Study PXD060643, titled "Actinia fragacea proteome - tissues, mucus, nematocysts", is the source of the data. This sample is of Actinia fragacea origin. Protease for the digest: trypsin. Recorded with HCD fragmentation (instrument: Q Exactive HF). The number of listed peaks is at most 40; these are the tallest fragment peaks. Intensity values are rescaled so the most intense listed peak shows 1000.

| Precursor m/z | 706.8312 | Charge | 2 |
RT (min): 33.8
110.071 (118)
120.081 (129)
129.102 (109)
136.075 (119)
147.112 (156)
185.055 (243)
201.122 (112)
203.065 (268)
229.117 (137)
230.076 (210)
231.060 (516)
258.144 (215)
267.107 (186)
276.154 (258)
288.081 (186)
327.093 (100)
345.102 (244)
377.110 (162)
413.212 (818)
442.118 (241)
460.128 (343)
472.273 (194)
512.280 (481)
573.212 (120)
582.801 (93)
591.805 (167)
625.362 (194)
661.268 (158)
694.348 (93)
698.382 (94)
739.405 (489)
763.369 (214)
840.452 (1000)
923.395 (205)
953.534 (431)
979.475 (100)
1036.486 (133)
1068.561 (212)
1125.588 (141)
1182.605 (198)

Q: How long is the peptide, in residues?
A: Peptide length = 13 residues.

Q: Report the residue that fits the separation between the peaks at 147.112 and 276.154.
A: Gap 129.042: glutamate (E), residue mass 129.043.

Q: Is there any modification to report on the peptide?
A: No, nothing to report.

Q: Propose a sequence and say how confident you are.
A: DDGGDLTNIVHEK
Chance of being right: 99%

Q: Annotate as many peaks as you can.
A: 147.11 y1 | 276.15 y2 | 413.21 y3 | 512.28 y4 | 625.36 y5 | 739.41 y6 | 840.45 y7 | 953.53 y8 | 1068.56 y9 | 1125.59 y10 | 1182.61 y11 | 591.81 y11 2+ | 231.06 b2 | 288.08 b3 | 345.10 b4 | 460.13 b5 | 573.21 b6 | 129.10 y1-H2O | 258.14 y2-H2O | 582.80 y11-H2O 2+ | 327.09 b4-H2O | 442.12 b5-H2O | 203.07 a2 | 201.12 DL-CO internal | 229.12 DL internal | 230.08 DGG internal | 267.11 HE internal | 110.07 immonium H

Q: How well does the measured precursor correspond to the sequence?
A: Theoretical m/z 706.8362; mass error -7.1 ppm.

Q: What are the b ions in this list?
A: b2, b3, b4, b5 and b6.

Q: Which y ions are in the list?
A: y1, y2, y3, y4, y5, y6, y7, y8, y9, y10 and y11.

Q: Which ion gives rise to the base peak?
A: The peak at m/z 840.452 is y7: the last 7 residues (TNIVHEK), charge 1+.